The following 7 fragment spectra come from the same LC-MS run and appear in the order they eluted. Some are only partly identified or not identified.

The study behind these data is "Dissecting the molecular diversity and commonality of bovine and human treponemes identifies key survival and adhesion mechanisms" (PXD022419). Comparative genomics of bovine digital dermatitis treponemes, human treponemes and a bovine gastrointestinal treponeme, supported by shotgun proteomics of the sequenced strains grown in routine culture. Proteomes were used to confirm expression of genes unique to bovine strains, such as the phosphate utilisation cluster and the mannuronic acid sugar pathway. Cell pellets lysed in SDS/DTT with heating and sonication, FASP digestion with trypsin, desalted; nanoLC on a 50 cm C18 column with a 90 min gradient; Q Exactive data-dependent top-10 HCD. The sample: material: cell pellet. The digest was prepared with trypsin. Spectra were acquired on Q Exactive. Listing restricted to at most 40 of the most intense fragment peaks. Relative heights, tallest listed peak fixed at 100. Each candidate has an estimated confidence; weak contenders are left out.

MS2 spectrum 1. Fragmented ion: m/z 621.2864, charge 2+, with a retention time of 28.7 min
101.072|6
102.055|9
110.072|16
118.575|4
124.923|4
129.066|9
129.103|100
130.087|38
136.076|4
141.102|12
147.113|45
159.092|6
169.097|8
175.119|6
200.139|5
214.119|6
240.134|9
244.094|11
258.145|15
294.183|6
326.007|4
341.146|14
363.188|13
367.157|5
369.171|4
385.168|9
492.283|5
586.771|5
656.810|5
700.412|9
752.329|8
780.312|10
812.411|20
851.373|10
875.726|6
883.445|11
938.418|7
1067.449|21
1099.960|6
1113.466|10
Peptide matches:
#1 AGDDASGLAVSEK and a sodium ion in place of a proton (+21.982 Da), position not fixed by the fragments - very likely, 90%
Assigned peaks: 147.113 -> y1 | 385.168 -> y3 | 363.188 -> y7^2 | 812.411 -> y8 | 883.445 -> y9 | 129.066 -> b2 | 244.094 -> b3 | 129.103 -> y1-H2O | 130.087 -> y1-NH3 | 367.157 -> y3-H2O | 101.072 -> a2 | 240.134 -> int. SGL-H2O | 258.145 -> int. SGL

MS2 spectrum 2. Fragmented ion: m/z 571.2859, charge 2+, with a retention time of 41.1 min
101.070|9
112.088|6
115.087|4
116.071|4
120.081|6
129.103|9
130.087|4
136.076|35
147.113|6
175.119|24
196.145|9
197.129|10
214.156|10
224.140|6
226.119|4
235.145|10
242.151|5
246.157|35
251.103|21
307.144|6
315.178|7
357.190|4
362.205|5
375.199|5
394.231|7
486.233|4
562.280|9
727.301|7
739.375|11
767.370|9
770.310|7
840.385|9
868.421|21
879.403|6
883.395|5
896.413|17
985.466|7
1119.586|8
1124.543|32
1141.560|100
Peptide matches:
#1 QLIFNEEAR + a sodium ion in place of a proton (+21.982 Da) (site open) - likely, 65%
#2 QLLFNEEAR, carrying a sodium ion in place of a proton (+21.982 Da) at an undetermined site - long shot, 25%
Leucine and isoleucine cannot be told apart here.
Assigned peaks for the leading candidate: 175.119 -> y1 | 246.157 -> y2 | 375.199 -> y3 | 242.151 -> b2 | 767.370 -> b6 | 896.413 -> b7 | 357.190 -> y3-H2O | 770.310 -> y6-NH3 | 883.395 -> y7-NH3 | 224.140 -> b2-H2O | 101.070 -> a1 | 214.156 -> a2 | 739.375 -> a6 | 868.421 -> a7 | 562.280 -> p-H2O^2 | 1141.560 -> p | 112.088 -> imm(R-NH3) | 120.081 -> imm(F)

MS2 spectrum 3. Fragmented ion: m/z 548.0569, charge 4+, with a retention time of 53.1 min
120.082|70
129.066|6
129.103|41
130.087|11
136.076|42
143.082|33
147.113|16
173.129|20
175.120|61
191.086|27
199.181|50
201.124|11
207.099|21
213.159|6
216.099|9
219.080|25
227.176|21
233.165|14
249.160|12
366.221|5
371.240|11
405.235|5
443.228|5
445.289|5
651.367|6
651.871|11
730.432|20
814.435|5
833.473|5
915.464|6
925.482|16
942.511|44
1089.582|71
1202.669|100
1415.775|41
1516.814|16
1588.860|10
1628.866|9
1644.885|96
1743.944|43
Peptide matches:
#1 ILSMVGATNVIFPDREAAKR at M+1 - near certain, 99%
Chemical formula: C96H162N28O28S
Cleavages seen: 11 of 19
Assigned peaks: 175.120 -> y1 | 445.289 -> y4 | 730.432 -> y6 | 942.511 -> y8 | 1089.582 -> y9 | 1202.669 -> y10 | 651.367 -> y11^2 | 1415.775 -> y12 | 1516.814 -> y13 | 1644.885 -> y15 | 227.176 -> b2 | 925.482 -> y8-NH3 | 814.435 -> y15-NH3^2 | 199.181 -> a2 | 129.066 -> int. GA | 143.082 -> int. AA | 173.129 -> int. LS-CO | 191.086 -> int. SM-CO | 201.124 -> int. LS | 213.159 -> int. VI | 216.099 -> int. TN | 219.080 -> int. SM | 120.082 -> imm(F) | 651.871 -> y11^2 M+1

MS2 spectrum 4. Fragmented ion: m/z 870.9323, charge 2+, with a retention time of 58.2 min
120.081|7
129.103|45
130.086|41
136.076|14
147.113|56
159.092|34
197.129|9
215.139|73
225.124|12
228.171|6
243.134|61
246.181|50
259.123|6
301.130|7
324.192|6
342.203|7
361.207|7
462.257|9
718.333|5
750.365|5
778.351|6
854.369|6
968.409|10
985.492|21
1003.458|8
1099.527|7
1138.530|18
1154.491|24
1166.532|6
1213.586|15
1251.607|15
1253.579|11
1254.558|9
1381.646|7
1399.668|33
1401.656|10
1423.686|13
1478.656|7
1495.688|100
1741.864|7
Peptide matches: unknown

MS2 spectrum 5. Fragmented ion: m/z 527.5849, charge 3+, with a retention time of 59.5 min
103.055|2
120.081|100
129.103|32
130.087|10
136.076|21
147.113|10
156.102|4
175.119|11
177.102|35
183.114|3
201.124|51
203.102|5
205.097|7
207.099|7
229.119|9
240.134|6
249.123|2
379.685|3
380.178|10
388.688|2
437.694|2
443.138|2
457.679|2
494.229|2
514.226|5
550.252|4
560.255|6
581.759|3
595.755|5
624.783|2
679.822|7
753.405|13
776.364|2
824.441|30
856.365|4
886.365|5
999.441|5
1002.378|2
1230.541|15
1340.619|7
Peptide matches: not identified

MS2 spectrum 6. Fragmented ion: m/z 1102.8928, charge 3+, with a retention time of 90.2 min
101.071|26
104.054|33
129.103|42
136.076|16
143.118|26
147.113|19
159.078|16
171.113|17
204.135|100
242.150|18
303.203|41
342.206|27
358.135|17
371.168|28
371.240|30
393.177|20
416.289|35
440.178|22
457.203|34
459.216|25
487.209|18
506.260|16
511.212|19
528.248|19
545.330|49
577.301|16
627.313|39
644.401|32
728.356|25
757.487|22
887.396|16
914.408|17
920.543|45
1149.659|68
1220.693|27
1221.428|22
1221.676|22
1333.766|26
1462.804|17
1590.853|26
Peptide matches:
#1 AVN(deam)GANVTC(cam)TIASDNVQGAELATQYLVELVGK - very likely, 90%
#2 AVNGAN(deam)VTC(cam)TIASDNVQGAELATQYLVELVGK - long shot, 5%
The peaks do not settle the modification site.
Chemical formula: C141H232N38O51S
Cleavages seen: 16 of 31
Assigned peaks for the leading candidate: 147.113 -> y1 | 204.135 -> y2 | 303.203 -> y3 | 416.289 -> y4 | 545.330 -> y5 | 644.401 -> y6 | 757.487 -> y7 | 920.543 -> y8 | 1149.659 -> y10 | 1220.693 -> y11 | 1333.766 -> y12 | 1462.804 -> y13 | 171.113 -> b2 | 528.248 -> b6 | 627.313 -> b7 | 728.356 -> b8 | 129.103 -> y1-H2O | 511.212 -> b6-NH3 | 143.118 -> a2 | 159.078 -> int. AS | 342.206 -> int. LVE | 358.135 -> int. N(deam)GAN | 393.177 -> int. TQY | 457.203 -> int. DNVQ | 506.260 -> int. TQYL | 101.071 -> imm(Q) | 136.076 -> imm(Y)

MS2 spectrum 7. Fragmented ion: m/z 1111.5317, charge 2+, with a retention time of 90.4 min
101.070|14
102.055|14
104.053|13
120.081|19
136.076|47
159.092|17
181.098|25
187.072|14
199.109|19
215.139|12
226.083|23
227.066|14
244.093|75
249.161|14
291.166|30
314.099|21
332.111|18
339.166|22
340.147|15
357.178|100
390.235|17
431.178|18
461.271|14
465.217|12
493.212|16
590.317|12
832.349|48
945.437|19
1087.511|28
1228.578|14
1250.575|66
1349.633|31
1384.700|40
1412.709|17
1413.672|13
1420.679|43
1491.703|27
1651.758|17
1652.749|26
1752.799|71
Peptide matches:
#1 QDLITC(cam)AAVYAALPTMYIEG and a sodium ion in place of a proton (+21.982 Da), position not fixed by the fragments - very likely, 90%
Protein: Putative peptidase (ygeY, A0A0B7GUD4)
Assigned peaks: 227.066 -> y2 | 340.147 -> y3 | 832.349 -> y7 | 945.437 -> y8 | 1087.511 -> y10 | 1250.575 -> y11 | 1349.633 -> y12 | 1420.679 -> y13 | 1491.703 -> y14 | 1651.758 -> y15 | 1752.799 -> y16 | 244.093 -> b2 | 357.178 -> b3 | 226.083 -> b2-H2O | 339.166 -> b3-H2O | 101.070 -> a1 | 181.098 -> int. PT-H2O | 199.109 -> int. PT | 215.139 -> int. IT | 493.212 -> int. PTMY | 104.053 -> imm(M) | 136.076 -> imm(Y) | 1652.749 -> y15 M+1